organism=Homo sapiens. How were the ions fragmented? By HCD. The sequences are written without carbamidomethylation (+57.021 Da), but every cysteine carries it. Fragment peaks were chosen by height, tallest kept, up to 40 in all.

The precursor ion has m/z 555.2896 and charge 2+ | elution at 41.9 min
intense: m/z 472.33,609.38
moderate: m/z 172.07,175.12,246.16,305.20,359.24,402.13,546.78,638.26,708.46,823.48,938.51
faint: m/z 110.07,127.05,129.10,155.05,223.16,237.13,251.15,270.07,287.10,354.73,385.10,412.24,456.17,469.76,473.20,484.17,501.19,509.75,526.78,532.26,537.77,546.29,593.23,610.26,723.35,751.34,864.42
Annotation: 175.12 -> y1, 246.16 -> y2, 359.24 -> y3, 472.33 -> y4, 609.38 -> y5, 305.20 -> y5++, 708.46 -> y6, 354.73 -> y6++, 823.48 -> y7, 412.24 -> y7++, 938.51 -> y8, 469.76 -> y8++, 526.78 -> y9++, 172.07 -> b2, 287.10 -> b3, 402.13 -> b4, 501.19 -> b5, 638.26 -> b6, 751.34 -> b7, 864.42 -> b8, 155.05 -> b2-NH3, 270.07 -> b3-NH3, 385.10 -> b4-NH3, 484.17 -> b5-NH3, 473.20 -> a5, 610.26 -> a6, 723.35 -> a7, 546.29 -> precursor-H2O++, 546.78 -> precursor-NH3++, 223.16 -> int HI-CO, 237.13 -> int VH, 251.15 -> int HI, 110.07 -> immonium H
Best match: GNDDVHIIAR - 99%
Modifications: none
Elemental formula: C46H76N16O16
Calculated monoisotopic mass: 1108.5625 Da
Backbone bonds with an ion: 9 of 9
Protein match: E3 ubiquitin-protein ligase HUWE1 (HUWE1, Q7Z6Z7)